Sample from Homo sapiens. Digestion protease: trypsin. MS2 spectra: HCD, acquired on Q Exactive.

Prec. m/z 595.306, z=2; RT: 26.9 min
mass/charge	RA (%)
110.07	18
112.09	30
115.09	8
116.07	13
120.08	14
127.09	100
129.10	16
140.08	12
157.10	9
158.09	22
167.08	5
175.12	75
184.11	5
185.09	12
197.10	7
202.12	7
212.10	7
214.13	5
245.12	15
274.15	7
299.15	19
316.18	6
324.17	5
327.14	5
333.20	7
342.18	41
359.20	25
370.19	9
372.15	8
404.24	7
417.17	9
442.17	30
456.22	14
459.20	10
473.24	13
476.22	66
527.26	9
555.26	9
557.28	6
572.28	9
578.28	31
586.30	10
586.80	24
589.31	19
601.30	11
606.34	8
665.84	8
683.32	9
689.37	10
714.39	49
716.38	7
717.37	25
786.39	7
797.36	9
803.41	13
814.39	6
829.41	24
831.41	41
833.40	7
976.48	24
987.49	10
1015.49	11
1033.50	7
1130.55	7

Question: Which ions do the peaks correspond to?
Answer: y1 = 175.12, y3 = 359.20, y4 = 473.24, y5 = 601.30, y6 = 714.39, y7 = 829.41, y8 = 976.48, b1 = 214.13, b3 = 476.22, b4 = 589.31, b5 = 717.37, b6 = 831.41, b8 = 1015.49, y1-NH3 = 158.09, y2-NH3 = 245.12, y3-NH3 = 342.18, y4-NH3 = 456.22, b3-NH3 = 459.20, b4-NH3 = 572.28, b6-NH3 = 814.39, a2 = 333.20, a5 = 689.37, a6 = 803.41, a8 = 987.49, precursor-H2O++ = 586.30, precursor-NH3++ = 586.80, internal PS-CO = 157.10, internal PS-H2O = 167.08, internal NP-CO = 184.11, internal PS = 185.09, internal NP = 212.10, imm. R-NH3 = 112.09, imm. F = 120.08

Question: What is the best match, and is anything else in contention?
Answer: [Carbamidomethyl]-RFDLQNPSR
P(correct): 0.90
Lower-ranked matches: none found